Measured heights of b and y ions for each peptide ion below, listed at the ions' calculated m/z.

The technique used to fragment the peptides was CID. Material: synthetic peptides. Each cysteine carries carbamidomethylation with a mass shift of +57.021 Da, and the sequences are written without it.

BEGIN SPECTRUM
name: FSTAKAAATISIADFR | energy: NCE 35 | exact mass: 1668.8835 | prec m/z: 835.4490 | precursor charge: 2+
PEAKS
322.187 (42.8%) y2;
336.155 (1.2%) b3;
374.703 (1.1%) b8(2+);
407.193 (4.9%) b4;
425.227 (1.5%) b9(2+);
437.214 (2.9%) y3;
497.272 (1.0%) y9(2+);
508.251 (7.3%) y4;
525.285 (1.4%) b11(2+);
535.287 (8.6%) b5;
568.309 (0.3%) y11(2+);
606.325 (27.0%) b6;
617.346 (0.9%) b13(2+);
621.336 (10.1%) y5;
632.356 (14.1%) y12(2+);
667.875 (11.3%) y13(2+);
674.859 (0.5%) b14(2+);
677.362 (20.6%) b7;
708.367 (37.9%) y6;
718.399 (9.8%) y14(2+);
748.393 (21.9%) b15(2+);
748.399 (21.9%) b8;
761.915 (6.4%) y15(2+);
821.452 (27.0%) y7;
849.446 (7.6%) b9;
922.499 (45.0%) y8;
962.531 (19.3%) b10;
993.536 (57.5%) y9;
1049.563 (5.3%) b11;
1064.573 (80.8%) y10;
1135.611 (100.0%) y11;
1162.647 (8.4%) b12;
1233.684 (5.3%) b13;
1263.706 (14.7%) y12;
1334.743 (2.7%) y13;
1348.711 (42.3%) b14;
1435.790 (0.9%) y14;
1495.779 (2.0%) b15;
1522.822 (1.2%) y15
END SPECTRUM

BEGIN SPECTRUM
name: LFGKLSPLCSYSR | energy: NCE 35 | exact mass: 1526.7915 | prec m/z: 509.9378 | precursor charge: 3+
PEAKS
175.119 (7.0%) y1;
213.111 (2.0%) y3(2+);
256.627 (0.9%) y4(2+);
261.160 (11.4%) b2;
262.151 (4.1%) y2;
280.184 (0.8%) b5(2+);
318.181 (2.0%) b3;
336.642 (10.5%) y5(2+);
372.226 (6.8%) b7(2+);
393.184 (2.1%) y6(2+);
425.214 (9.4%) y3;
428.768 (15.8%) b8(2+);
441.711 (8.4%) y7(2+);
446.276 (6.1%) b4;
485.227 (7.2%) y8(2+);
508.784 (0.1%) b9(2+);
559.360 (6.2%) b5;
633.831 (4.8%) b11(2+);
634.327 (100.0%) y11(2+);
646.392 (6.1%) b6;
672.277 (19.6%) y5;
707.861 (21.4%) y12(2+);
743.445 (3.3%) b7;
785.361 (2.6%) y6;
856.529 (4.7%) b8;
882.414 (0.5%) y7;
1082.530 (0.3%) y9
END SPECTRUM

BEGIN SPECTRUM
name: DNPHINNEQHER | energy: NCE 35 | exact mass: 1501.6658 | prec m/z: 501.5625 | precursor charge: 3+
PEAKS
175.119 (3.1%) y1;
221.114 (2.0%) y3(2+);
230.077 (10.9%) b2;
285.143 (2.4%) y4(2+);
304.162 (3.2%) y2;
327.130 (0.6%) b3;
349.664 (0.9%) y5(2+);
403.183 (0.6%) b7(2+);
406.686 (2.4%) y6(2+);
441.220 (11.1%) y3;
463.707 (35.9%) y7(2+);
464.189 (6.8%) b4;
467.704 (6.4%) b8(2+);
520.249 (13.5%) y8(2+);
531.734 (0.9%) b9(2+);
569.279 (7.1%) y4;
577.273 (4.6%) b5;
588.779 (24.1%) y9(2+);
600.263 (1.3%) b10(2+);
637.305 (100.0%) y10(2+);
664.784 (6.5%) b11(2+);
691.316 (1.7%) b6;
694.327 (0.3%) y11(2+);
698.322 (1.1%) y5;
805.359 (1.6%) b7;
812.365 (0.6%) y6;
926.407 (1.4%) y7;
934.401 (4.1%) b8;
1039.492 (0.6%) y8;
1062.460 (0.7%) b9;
1176.550 (0.1%) y9
END SPECTRUM

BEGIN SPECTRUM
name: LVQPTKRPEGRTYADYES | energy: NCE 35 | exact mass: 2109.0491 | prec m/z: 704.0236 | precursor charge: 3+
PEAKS
213.160 (1.3%) b2;
235.092 (0.1%) y2;
334.211 (0.1%) b6(2+);
341.218 (3.2%) b3;
398.156 (0.9%) y3;
412.261 (0.5%) b7(2+);
438.271 (0.2%) b4;
513.183 (0.1%) y4;
525.309 (1.1%) b9(2+);
531.230 (0.2%) y9(2+);
539.319 (0.3%) b5;
584.220 (0.6%) y5;
631.870 (1.3%) b11(2+);
644.278 (0.2%) y11(2+);
667.414 (0.8%) b6;
682.394 (0.5%) b12(2+);
722.329 (1.8%) y12(2+);
747.283 (0.1%) y6;
763.926 (0.3%) b13(2+);
786.376 (1.0%) y13(2+);
799.444 (0.7%) b14(2+);
836.900 (3.4%) y14(2+);
848.331 (2.1%) y7;
856.958 (17.0%) b15(2+);
885.426 (100.0%) y15(2+);
920.568 (0.7%) b8;
938.489 (6.1%) b16(2+);
949.456 (26.6%) y16(2+);
998.990 (2.5%) y17(2+);
1003.010 (13.4%) b17(2+);
1004.432 (5.7%) y8;
1049.610 (0.1%) b9;
1061.453 (1.5%) y9;
1106.632 (0.1%) b10;
1190.496 (0.1%) y10;
1262.733 (0.1%) b11;
1287.549 (0.7%) y11
END SPECTRUM

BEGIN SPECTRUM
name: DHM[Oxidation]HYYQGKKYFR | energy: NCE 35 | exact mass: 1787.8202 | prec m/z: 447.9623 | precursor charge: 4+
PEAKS
175.119 (1.4%) y1;
234.088 (0.1%) b5(3+);
243.129 (0.6%) y3(2+);
247.818 (0.1%) y5(3+);
253.093 (4.2%) b2;
269.097 (2.9%) b4(2+);
288.443 (0.3%) b6(3+);
307.176 (5.3%) y4(2+);
309.512 (0.2%) y7(3+);
322.187 (2.3%) y2;
331.129 (0.2%) b7(3+);
350.629 (2.6%) b5(2+);
363.866 (0.6%) y8(3+);
371.224 (2.2%) y5(2+);
392.835 (1.9%) b9(3+);
399.735 (2.8%) y6(2+);
418.221 (18.2%) y9(3+);
432.161 (100.0%) b6(2+);
435.533 (7.7%) b10(3+);
463.764 (4.4%) y7(2+);
463.907 (4.4%) y10(3+);
485.251 (14.0%) y3;
489.887 (1.3%) b11(3+);
496.190 (2.2%) b7(2+);
512.919 (13.4%) y11(3+);
524.701 (8.7%) b8(2+);
537.187 (7.1%) b4;
545.296 (23.8%) y8(2+);
558.605 (1.2%) y12(3+);
588.748 (3.8%) b9(2+);
613.346 (4.5%) y4;
626.827 (19.8%) y9(2+);
652.796 (0.1%) b10(2+);
695.357 (0.6%) y10(2+);
700.251 (0.7%) b5;
734.327 (0.1%) b11(2+);
741.441 (0.4%) y5;
798.462 (1.2%) y6;
863.314 (0.4%) b6;
926.521 (0.2%) y7;
991.373 (0.3%) b7;
1048.394 (0.2%) b8;
1089.584 (0.1%) y8
END SPECTRUM